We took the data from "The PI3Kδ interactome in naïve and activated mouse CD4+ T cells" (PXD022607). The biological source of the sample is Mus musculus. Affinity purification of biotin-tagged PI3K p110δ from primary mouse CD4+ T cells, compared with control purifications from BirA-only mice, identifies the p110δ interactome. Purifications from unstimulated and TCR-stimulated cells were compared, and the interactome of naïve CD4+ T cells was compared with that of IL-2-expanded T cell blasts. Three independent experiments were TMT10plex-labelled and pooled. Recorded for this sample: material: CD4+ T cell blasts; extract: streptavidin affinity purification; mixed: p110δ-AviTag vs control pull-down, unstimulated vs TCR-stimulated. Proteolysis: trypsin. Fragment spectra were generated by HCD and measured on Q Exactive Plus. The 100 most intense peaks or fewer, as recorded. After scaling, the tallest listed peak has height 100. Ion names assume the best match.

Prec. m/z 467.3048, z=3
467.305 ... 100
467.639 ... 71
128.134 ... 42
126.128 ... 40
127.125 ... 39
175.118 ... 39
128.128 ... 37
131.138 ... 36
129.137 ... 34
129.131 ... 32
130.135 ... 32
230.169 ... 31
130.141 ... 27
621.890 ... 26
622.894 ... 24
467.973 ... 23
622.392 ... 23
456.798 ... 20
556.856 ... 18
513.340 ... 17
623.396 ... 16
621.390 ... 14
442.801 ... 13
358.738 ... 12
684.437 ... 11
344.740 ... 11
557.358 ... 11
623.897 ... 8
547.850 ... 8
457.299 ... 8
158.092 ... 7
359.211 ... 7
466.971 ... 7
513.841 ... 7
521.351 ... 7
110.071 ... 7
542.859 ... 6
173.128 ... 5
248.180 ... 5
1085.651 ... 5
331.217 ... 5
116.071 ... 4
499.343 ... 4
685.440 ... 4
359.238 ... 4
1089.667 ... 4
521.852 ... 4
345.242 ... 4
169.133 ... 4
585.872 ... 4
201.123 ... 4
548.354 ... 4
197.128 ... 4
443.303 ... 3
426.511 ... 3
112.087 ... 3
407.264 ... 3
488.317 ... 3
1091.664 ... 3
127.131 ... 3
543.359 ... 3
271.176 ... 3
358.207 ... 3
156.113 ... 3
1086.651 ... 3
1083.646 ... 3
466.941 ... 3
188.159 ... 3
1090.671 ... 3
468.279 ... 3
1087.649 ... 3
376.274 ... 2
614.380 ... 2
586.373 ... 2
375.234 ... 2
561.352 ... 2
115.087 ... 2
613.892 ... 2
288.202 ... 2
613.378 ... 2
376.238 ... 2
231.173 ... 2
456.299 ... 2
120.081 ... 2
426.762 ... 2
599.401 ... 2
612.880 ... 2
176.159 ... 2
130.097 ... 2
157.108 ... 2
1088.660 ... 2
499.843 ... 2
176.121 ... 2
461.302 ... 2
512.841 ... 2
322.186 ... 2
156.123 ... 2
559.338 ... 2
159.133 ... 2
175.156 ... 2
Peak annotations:
y1 +R: 175.118
y2 +I: 288.202
y3 +S: 375.234
y4 +L: 488.317
y6 +PV: 684.437
y7^2 +K[+229.1629]: 521.351
b1 +[+229.1629]-E: 359.211
b2^2 +K[+229.1629]: 358.738
b3^2 +P: 407.264
b4^2 +V: 456.798
b5^2 +L: 513.340
b6^2 +S: 556.856
y1-18: 157.108
y1-17: 158.092
y2-17: 271.176
y3-17: 358.207
y7-17^2: 512.841
b6-18^2: 547.850
a1: 331.217
precursor-18^3: 461.302
precursor^3: 467.305
internal PV-28: 169.133
internal LS-28: 173.128
internal PV: 197.128
internal LS: 201.123
R-17 immonium: 112.087
tag ion: 230.169
tag reporter: 126.128
tag reporter: 127.125
tag reporter: 127.131
tag reporter: 128.128
tag reporter: 128.134
tag reporter: 129.131
tag reporter: 129.137
tag reporter: 130.135
tag reporter: 130.141
tag reporter: 131.138
y1 isotope: 176.121
tag ion isotope: 231.173
b2^2 isotope: 359.238
b4^2 isotope: 457.299
precursor^3 isotope: 467.639
precursor^3 2nd isotope: 467.973
b5^2 isotope: 513.841
y7^2 isotope: 521.852
b6-18^2 isotope: 548.354
b6^2 isotope: 557.358
y6 isotope: 685.440
Possible peptides:
1. [+229.1629]-EK[+229.1629]PVLSIR, probability 0.99
Chemical formula: C58[13C]8H116N14[15N]2O16
Precursor error: -2.8 ppm
Cleavages seen: 7 of 7
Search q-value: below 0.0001
Neutral mass: 1398.893 Da